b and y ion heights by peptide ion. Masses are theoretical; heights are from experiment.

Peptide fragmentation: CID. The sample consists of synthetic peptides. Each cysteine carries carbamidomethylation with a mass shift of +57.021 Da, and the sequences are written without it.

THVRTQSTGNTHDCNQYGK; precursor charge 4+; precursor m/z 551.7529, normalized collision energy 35
184.102 1 y3 2+
199.115 1 b5 3+
204.134 15 y2
239.114 80 b2
241.801 1 b6 3+
247.645 4 b4 2+
248.132 1 y4 2+
270.812 2 b7 3+
304.495 1 b8 3+
305.153 1 y5 2+
323.502 2 b9 3+
338.182 19 b3
341.143 2 y8 3+
361.516 1 b10 3+
362.198 19 b6 2+
367.198 15 y3
385.169 5 y6 2+
395.199 2 b11 3+
405.714 12 b7 2+
431.847 47 y11 3+
440.885 11 b12 3+
442.682 8 y7 2+
456.238 16 b8 2+
465.530 10 y12 3+
479.227 66 b13 3+
494.283 16 b4
494.541 16 y13 3+
495.256 11 y4
511.211 45 y8 2+
537.227 100 y14 3+
541.771 65 b10 2+
561.735 24 y9 2+
570.585 40 b15 3+
570.909 40 y15 3+
592.294 38 b11 2+
595.331 5 b5
609.299 12 y5
613.271 68 b16 3+
622.943 89 y16 3+
647.267 26 y11 2+
667.626 3 b17 3+
697.791 17 y12 2+
718.337 9 b13 2+
723.390 9 b6
741.307 38 y13 2+
769.330 39 y6
810.422 3 b7
855.860 24 y15 2+
884.357 65 y7
911.469 17 b8
933.911 1 y16 2+
968.491 1 b9
1021.416 3 y8
1029.446 1 b18 2+
1122.463 1 y9

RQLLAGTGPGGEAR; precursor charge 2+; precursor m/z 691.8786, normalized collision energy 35
246.156 45 y2
285.167 5 b2
322.162 1 y7 2+
375.199 1 y3
398.251 5 b3
399.235 1 b8 2+
401.196 1 y9 2+
432.220 4 y4
476.272 1 b10 2+
489.242 2 y5
493.257 1 y11 2+
504.783 2 b11 2+
511.335 11 b4
569.304 6 b12 2+
582.372 18 b5
586.294 9 y6
604.823 6 b13 2+
613.828 2 y13 2+
639.394 8 b6
643.316 10 y7
740.441 14 b7
744.363 4 y8
797.463 19 b8
801.385 15 y9
872.422 18 y10
894.516 1 b9
951.537 9 b10
985.506 13 y11
1008.559 7 b11
1098.590 17 y12
1137.601 100 b12
1208.638 20 b13
1226.649 35 y13

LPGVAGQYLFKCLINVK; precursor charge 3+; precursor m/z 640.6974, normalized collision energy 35
211.144 3 b2
237.158 1 y4 2+
246.181 1 y2
268.166 1 b3
360.224 3 y3
367.234 5 b4
373.715 1 y6 2+
438.271 7 b5
473.308 2 y4
495.293 1 b6
511.297 4 y8 2+
567.839 1 y9 2+
586.392 3 y5
587.835 2 b11 2+
623.351 7 b7
713.400 1 y11 2+
741.911 26 y12 2+
746.423 6 y6
777.429 74 y13 2+
780.934 5 b14 2+
786.414 3 b8
826.963 10 y14 2+
837.955 4 b15 2+
855.474 100 y15 2+
874.518 3 y7
887.490 3 b16 2+
899.499 3 b9
904.000 32 y16 2+
1021.586 3 y8
1046.567 3 b10
1134.670 1 y9
1174.662 1 b11
1297.734 1 y10
1334.693 1 b12
1425.792 1 y11
1447.777 1 b13
1560.861 1 b14

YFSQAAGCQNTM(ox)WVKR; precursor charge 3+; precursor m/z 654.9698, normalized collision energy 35
303.214 1 y2
311.139 9 b2
368.202 1 y5 2+
398.171 2 b3
402.282 1 y3
475.747 1 y7 2+
526.230 1 b4
539.777 5 y8 2+
588.362 1 y4
597.267 4 b5
619.792 3 y9 2+
648.303 13 y10 2+
668.304 1 b6
683.821 24 y11 2+
719.340 25 y12 2+
725.325 1 b7
735.397 1 y5
783.369 9 y13 2+
826.885 100 y14 2+
836.445 1 y6
885.356 1 b8
900.419 6 y15 2+
950.488 1 y7
1013.415 1 b9
1078.546 1 y8
1127.458 1 b10
1238.577 1 y9
1375.541 1 b12

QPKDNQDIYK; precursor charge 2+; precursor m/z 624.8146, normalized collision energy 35
226.119 2 b2
292.145 3 b5 2+
310.176 12 y2
354.214 1 b3
356.175 1 b6 2+
423.260 22 y3
448.211 1 y7 2+
469.241 3 b4
470.230 4 b8 2+
512.259 100 y8 2+
538.287 11 y4
551.762 15 b9 2+
560.785 18 y9 2+
583.283 8 b5
666.346 2 y5
711.342 1 b6
780.389 9 y6
826.369 6 b7
895.416 13 y7
939.453 3 b8
1023.511 16 y8
1102.516 8 b9

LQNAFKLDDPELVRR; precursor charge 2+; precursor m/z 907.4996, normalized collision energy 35
331.220 1 y2
356.193 1 b3
408.242 1 b7 2+
427.230 2 b4
465.756 1 b8 2+
500.265 1 y8 2+
543.373 3 y4
556.807 1 y9 2+
574.298 3 b5
620.854 1 y10 2+
672.415 1 y5
692.859 1 b12 2+
694.388 1 y11 2+
702.393 1 b6
742.393 1 b13 2+
769.468 100 y6
815.477 5 b7
820.444 1 b14 2+
850.958 1 y14 2+
884.495 22 y7
930.504 20 b8
999.522 1 y8
1045.531 77 b9
1112.606 1 y9
1240.701 1 y10
1271.627 2 b11
1384.711 1 b12
1387.769 1 y11
1458.806 1 y12
1483.779 1 b13
1639.880 4 b14